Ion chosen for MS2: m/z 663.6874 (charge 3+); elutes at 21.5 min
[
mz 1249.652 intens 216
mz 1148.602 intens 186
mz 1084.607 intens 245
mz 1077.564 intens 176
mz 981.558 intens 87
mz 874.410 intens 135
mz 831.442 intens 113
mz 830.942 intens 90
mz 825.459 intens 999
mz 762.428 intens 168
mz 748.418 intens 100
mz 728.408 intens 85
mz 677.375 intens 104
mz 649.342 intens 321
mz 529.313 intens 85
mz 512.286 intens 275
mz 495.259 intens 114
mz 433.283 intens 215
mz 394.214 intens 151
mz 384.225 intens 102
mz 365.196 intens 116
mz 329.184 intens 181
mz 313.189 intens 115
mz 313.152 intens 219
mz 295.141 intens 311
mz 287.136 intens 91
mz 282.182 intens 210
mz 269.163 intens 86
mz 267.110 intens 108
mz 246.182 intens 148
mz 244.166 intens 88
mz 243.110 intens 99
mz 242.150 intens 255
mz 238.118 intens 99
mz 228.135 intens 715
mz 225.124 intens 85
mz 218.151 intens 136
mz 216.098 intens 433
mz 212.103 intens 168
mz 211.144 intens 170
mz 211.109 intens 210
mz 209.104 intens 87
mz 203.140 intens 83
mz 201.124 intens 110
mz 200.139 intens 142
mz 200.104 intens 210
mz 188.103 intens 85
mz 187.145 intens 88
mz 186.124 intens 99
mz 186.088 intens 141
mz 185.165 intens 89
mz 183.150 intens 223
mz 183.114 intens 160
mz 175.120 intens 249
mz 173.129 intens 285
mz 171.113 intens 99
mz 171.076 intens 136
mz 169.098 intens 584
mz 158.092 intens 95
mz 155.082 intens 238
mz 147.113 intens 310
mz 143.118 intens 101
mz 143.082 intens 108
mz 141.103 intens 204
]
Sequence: INTPGGTVTASDIIHHEVK (0.99)
Modifications: none
Elemental formula: C86H141N25O29
Bonds covered: 10 of 18
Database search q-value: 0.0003
Taxon: Nitrospira moscoviensis
Neutral mass: 1988.040 Da
Marked peaks:
228.135  b2
216.098  int GGT
649.342  y5
295.141  int NTP-H2O
147.113  y1
512.286  y4
313.152  int NTP
1249.652  y11
211.109  b2-NH3
1148.602  y10
329.184  b3
1077.564  y9
212.103  int PGG
762.428  y6
246.182  y2
200.139  a2
495.259  y4-NH3
831.442  y16^2 13C
830.942  y16^2

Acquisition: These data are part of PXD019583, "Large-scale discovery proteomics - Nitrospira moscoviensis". Source organism: Nitrospira moscoviensis. The sample: strain: M-1; genome: NZ_CP011801.1; material: cells; medium: NOB mineral salts medium with nitrite; setting: membrane bioreactor, steady state; extract: membrane protein fraction (DDM solubilised). Digestion enzyme: trypsin. Instrument for these spectra: Q Exactive.